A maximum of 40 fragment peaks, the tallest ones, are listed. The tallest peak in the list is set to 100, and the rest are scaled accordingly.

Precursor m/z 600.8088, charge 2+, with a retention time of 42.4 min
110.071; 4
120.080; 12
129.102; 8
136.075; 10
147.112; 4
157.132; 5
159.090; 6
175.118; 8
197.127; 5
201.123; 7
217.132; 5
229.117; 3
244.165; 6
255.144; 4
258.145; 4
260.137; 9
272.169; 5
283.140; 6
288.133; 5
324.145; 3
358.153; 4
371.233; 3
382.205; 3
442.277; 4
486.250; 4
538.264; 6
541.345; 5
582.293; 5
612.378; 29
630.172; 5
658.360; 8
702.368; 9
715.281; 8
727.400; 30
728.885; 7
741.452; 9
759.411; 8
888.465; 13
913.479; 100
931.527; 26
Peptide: TWWDAVAVPR, probability 0.99
PTMs: none; Formula: C57H81N15O14; Explained intensity: 52%; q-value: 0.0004; Precursor neutral mass: 1199.603 Da; Order taken from the database: T1-W2
Fragment assignments: y8 (913.479) | y7 (727.400) | y6 (612.378) | a2 (260.137) | y1 (175.118) | immonium W (159.090) | y5 (541.345) | int. VP (197.127) | y2 (272.169) | b2 (288.133) | y4 (442.277) | y2-NH3 (255.144) | y3 (371.233)

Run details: The sample derives from Polytomella sp. SAG 198.80. Sample details: strain: SAG 198.80; material: cells; medium: HAP medium with acetate (1 gC/L); time: exponential growth phase. Digest: trypsin. Instrument: Q Exactive HF.